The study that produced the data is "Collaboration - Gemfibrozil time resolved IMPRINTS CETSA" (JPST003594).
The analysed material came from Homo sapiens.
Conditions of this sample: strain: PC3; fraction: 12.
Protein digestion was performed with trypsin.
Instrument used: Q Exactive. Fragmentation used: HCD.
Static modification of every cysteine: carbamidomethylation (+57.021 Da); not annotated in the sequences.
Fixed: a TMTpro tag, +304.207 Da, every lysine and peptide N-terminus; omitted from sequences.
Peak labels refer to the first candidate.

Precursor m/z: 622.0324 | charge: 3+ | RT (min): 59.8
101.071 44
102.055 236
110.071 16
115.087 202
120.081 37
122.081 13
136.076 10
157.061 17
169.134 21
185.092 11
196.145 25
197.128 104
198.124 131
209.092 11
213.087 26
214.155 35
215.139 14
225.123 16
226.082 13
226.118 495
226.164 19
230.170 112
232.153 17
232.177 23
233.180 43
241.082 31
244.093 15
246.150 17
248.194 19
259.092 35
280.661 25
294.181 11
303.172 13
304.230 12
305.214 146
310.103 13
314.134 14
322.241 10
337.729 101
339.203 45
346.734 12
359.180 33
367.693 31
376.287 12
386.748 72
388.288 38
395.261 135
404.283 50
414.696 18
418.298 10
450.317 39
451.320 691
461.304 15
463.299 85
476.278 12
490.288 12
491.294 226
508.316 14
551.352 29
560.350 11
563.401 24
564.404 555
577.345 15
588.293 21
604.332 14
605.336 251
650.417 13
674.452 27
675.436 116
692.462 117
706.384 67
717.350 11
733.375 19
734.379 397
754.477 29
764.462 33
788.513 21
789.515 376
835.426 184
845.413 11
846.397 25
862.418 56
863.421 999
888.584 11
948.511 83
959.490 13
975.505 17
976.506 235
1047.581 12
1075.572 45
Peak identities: y1 +K = 451.320, y1^2+ = 226.164, y2 +I = 564.404, y3 +Q = 692.462, y3^2+ = 346.734, y4 +P = 789.515, y4^2+ = 395.261, y5 +V = 888.584, b1 +W = 491.294, b2 +N = 605.336, b3 +E = 734.379, b4 +E = 863.421, b5 +I = 976.506, b6 +V = 1075.572, y3-H2O = 674.452, y3-NH3 = 675.436, y4-NH3^2+ = 386.748, b3-NH3 = 717.350, b4-H2O = 845.413, b4-NH3 = 846.397, a1 = 463.299, a2 = 577.345, a3 = 706.384, a4 = 835.426, a5 = 948.511, a6 = 1047.581, int. VP-CO = 169.134, int. VP = 197.128, int. PQ-CO = 198.124, int. NE-H2O = 226.082, int. PQ = 226.118, int. EE-H2O = 241.082, int. NE = 244.093, int. EE = 259.092, int. PQI = 339.203, immonium Q = 101.071, immonium E = 102.055, whole tag = 305.214
Peptide candidates:
- WNEEIVPQIK, near certain, 99%
Elemental formula: C74[13C]14H140N16[15N]4O23; Theoretical neutral mass: 1863.0751 Da; Backbone bonds with an ion: 9 of 9; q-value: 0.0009; Observed mass: 1863.075 Da; Residues the ladder does not order: none